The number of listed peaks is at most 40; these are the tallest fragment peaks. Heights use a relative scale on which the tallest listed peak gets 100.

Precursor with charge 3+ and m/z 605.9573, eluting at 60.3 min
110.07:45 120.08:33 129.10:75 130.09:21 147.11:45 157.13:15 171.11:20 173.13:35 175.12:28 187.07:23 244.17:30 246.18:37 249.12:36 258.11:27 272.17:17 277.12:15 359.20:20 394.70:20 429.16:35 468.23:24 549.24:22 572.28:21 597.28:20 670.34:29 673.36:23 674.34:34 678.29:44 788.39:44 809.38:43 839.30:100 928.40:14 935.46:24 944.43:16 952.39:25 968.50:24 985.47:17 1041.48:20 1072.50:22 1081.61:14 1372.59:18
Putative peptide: TPGTEEREEIPSEDVK (prob. 90%)
Mods: none
Calculated monoisotopic mass: 1814.8534 Da
Error: -1.8 ppm
Intensity explained: 25%
Backbone bonds with an ion: 5 of 15
Species: Mus musculus
Observed mass: 1814.850 Da
Explained peaks: [(129.10, "y1-H2O"), (147.11, "y1"), (809.38, "y14^2+"), (246.18, "y2"), (674.34, "y6"), (572.28, "y15^3+"), (130.09, "y1-NH3"), (171.11, "a2")]

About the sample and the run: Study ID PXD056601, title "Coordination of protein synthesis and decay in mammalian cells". The sample analysed here came from Mus musculus. Digestion of the proteins employed trypsin. Measured on Orbitrap Exploris 480 (HCD).